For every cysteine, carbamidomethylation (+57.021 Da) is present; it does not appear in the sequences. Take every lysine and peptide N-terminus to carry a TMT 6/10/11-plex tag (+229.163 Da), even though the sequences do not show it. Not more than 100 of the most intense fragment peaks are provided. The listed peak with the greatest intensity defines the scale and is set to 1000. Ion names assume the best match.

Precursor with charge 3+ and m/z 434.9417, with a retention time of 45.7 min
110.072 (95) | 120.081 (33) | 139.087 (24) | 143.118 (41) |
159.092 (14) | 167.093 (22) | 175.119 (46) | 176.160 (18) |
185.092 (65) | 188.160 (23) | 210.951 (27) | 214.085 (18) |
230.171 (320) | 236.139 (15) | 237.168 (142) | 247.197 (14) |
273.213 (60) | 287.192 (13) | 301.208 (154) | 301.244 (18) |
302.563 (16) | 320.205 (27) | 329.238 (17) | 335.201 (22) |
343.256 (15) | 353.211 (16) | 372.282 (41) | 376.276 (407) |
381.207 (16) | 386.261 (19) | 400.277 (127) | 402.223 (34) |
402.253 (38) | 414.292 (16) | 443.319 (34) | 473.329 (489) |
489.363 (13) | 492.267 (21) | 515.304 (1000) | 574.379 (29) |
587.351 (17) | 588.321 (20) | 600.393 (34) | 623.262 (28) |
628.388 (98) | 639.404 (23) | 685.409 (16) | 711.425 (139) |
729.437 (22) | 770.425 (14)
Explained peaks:
- y1+, 376.276
- y2+, 473.329
- y2++, 237.168
- y3+, 574.379
- b1+, 301.208
- b2+, 400.277
- b3+, 515.304
- b4+, 628.388
- b5+, 729.437
- b5-H2O+, 711.425
- a1+, 273.213
- a2+, 372.282
- a4+, 600.393
- whole tag, 230.171
Peptide: AVDITTPK
Confidence: near certain, 99%
Mods: only the fixed ones | Theoretical neutral mass: 1301.7960 Da | Precursor error: +5.5 ppm | Matched intensity: 77% | Source protein: PC4 and SFRS1-interacting protein (Psip1, Q99JF8) | Location: 136-143 | Organism: Mus musculus

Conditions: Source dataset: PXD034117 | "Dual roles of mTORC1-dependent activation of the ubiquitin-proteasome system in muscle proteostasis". Organism of origin: Mus musculus. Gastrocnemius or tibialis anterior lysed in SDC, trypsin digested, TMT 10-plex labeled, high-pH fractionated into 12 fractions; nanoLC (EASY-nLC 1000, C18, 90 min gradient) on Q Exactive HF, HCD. Conditions of this sample: material: skeletal muscle. Proteolysis was carried out with trypsin. Instrument: Q Exactive HF.